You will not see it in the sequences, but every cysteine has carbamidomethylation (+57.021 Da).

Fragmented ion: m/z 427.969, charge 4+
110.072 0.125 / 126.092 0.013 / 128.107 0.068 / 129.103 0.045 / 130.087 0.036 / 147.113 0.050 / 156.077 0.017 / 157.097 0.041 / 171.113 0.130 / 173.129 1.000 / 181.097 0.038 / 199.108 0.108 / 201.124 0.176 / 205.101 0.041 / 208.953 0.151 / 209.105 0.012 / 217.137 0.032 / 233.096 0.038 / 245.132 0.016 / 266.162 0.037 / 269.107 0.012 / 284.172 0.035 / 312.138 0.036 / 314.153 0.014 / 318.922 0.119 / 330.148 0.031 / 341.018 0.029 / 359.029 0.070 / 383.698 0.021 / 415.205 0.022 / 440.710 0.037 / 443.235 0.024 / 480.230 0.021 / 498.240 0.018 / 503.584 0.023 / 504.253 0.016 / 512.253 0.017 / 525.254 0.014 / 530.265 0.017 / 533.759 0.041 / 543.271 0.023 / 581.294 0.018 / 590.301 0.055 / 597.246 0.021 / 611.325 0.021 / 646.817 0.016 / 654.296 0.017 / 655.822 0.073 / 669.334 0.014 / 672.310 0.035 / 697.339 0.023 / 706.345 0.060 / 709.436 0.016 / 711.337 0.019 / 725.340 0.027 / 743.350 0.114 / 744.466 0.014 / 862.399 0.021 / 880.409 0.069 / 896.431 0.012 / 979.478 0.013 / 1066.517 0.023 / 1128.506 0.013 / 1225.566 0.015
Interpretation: SIPTMLSVHAEQMHK
Posterior probability: 99%
Could also be: nothing close
Modified residues: none
Elemental formula: C73H121N21O22S2
Organism: Homo sapiens
Measured neutral mass: 1707.847 Da
Ion assignments: {"immonium H": 110.072, "y1-H2O": 129.103, "y1-NH3": 130.087, "y1": 147.113, "int. PT-CO": 171.113, "a2": 173.129, "int. PT-H2O": 181.097, "int. PT": 199.108, "b2": 201.124, "int. TM-CO": 205.101, "int. HA": 209.105, "int. ML-CO": 217.137, "int. TM": 233.096, "int. ML": 245.132, "y2-H2O": 266.162, "int. MH": 269.107, "y2": 284.172, "int. PTM-H2O": 312.138, "int. PTM": 330.148, "y7^2+": 440.710, "int. IPTM": 443.235, "y13^3+": 503.584, "b5-H2O": 512.253, "b5": 530.265, "y9^2+": 533.759, "y4": 543.271, "y10-H2O^2+": 581.294, "y10^2+": 590.301, "y11-H2O^2+": 646.817, "y11^2+": 655.822, "y5": 672.310, "y12-H2O^2+": 697.339, "y12^2+": 706.345, "y6-H2O": 725.340, "y6": 743.350, "y7-H2O": 862.399, "y7": 880.409, "y8": 979.478, "y9": 1066.517}

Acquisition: Sample source (organism): Homo sapiens. Protease for the digest: trypsin. The fragments were produced by HCD.